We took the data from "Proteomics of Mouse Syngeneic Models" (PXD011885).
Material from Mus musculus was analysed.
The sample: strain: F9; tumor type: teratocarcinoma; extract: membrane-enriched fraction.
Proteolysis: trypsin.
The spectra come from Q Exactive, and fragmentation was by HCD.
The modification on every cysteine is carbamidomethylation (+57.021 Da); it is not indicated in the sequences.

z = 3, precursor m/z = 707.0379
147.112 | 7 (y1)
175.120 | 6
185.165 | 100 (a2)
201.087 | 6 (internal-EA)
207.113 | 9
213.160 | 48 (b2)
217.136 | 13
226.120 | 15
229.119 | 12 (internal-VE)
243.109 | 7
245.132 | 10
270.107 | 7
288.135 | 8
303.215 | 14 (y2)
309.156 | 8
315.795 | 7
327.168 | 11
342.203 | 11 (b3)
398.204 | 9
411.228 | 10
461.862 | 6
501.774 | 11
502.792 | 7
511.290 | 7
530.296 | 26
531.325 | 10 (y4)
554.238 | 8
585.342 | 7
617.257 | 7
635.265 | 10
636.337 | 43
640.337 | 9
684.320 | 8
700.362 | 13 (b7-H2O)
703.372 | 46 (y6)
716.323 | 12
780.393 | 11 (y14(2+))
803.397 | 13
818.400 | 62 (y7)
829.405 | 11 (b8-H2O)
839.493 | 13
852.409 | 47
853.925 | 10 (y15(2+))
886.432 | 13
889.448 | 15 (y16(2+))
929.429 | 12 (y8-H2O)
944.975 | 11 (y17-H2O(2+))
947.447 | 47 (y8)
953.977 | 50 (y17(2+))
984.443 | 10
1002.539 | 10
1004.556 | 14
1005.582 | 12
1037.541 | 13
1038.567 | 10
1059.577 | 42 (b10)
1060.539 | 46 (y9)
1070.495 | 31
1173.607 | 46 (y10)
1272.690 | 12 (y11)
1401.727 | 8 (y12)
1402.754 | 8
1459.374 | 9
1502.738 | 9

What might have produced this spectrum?
IVEAFGTEVLLEN[+0.9840]GDIDRK
P(correct): 99%